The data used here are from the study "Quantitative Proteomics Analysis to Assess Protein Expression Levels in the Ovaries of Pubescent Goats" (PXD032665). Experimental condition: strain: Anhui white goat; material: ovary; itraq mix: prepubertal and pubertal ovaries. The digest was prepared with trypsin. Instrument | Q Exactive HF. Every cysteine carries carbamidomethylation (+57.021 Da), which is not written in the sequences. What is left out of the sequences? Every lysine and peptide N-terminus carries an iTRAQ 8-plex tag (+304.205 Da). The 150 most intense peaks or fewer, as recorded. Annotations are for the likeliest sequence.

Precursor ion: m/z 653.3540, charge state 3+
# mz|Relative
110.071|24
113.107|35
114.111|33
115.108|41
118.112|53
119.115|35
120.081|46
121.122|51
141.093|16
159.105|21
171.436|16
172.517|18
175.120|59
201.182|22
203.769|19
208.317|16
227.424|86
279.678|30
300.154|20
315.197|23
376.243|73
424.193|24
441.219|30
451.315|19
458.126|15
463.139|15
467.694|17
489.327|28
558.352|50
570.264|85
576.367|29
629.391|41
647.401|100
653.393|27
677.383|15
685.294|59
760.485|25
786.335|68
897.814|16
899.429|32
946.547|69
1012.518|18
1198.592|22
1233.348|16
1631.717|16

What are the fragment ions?
175.120 y1 +R, 441.219 y3 +HE, 570.264 y4 +E, 685.294 y5 +N[+0.9840], 786.335 y6 +T, 899.429 y7 +L, 1012.518 y8 +L, 1198.592 y10 +AD, 376.243 b1 +A, 489.327 b2 +L, 576.367 b3 +S, 647.401 b4 +A, 760.485 b5 +I, 946.547 b7 +AD, 424.193 y3-NH3, 558.352 b3-H2O, 629.391 b4-H2O, 300.154 int. IAD, 110.071 imm H, 113.107 reporter ion, 114.111 reporter ion, 115.108 reporter ion, 118.112 reporter ion, 119.115 reporter ion, 121.122 reporter ion

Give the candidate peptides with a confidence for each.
{"ALSAIADLLTN[+0.9840]EHER": "high, 99%"}